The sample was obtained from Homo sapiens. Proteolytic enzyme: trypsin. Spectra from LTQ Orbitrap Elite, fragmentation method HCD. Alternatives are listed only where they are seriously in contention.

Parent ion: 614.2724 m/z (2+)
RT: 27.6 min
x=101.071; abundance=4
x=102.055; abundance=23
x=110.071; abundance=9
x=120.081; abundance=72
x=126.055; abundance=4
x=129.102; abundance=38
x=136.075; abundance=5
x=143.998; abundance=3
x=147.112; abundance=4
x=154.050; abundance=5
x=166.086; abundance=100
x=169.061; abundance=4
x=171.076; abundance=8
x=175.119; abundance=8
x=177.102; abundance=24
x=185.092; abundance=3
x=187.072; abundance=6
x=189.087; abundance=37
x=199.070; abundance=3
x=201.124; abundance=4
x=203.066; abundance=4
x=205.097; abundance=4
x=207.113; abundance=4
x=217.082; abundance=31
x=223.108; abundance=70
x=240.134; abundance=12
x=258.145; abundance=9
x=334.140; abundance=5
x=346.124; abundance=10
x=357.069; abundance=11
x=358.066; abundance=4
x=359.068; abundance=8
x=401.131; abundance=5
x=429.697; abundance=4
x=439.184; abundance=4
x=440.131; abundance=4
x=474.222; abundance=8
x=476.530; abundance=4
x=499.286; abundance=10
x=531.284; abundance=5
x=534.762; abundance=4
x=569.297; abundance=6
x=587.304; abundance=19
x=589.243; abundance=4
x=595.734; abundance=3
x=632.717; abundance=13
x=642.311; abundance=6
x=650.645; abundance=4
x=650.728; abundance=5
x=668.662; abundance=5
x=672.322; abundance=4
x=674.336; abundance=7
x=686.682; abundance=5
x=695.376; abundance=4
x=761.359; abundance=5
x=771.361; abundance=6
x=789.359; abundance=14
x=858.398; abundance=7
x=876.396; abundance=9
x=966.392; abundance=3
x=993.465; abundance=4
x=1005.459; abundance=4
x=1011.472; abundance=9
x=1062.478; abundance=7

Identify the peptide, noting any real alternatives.
1. SEEKISDSEGF [99%]

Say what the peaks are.
102.055 Imm-E; 120.081 Imm-F; 166.086 y_1; 169.061 EG-H2O internal; 187.072 EG internal; 189.087 a_2; 199.070 b_2-H2O; 201.124 IS internal; 203.066 SD internal; 205.097 y_2-H2O; 217.082 b_2; 223.108 y_2; 240.134 EK-H2O internal; 258.145 EK internal; 334.140 y_3-H2O; 346.124 b_3; 429.697 b_8-H2O 2+; 439.184 y_4; 474.222 b_4; 569.297 b_5-H2O; 587.304 b_5; 674.336 b_6; 789.359 b_7; 876.396 b_8; 1011.472 y_9

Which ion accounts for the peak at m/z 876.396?
m/z 876.396, ion b_8, the first 8 residues (SEEKISDS), charge 1+.

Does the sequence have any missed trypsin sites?
The chain stayed uncut after K4, which makes 1.

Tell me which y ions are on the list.
y1, y2, y4 and y9.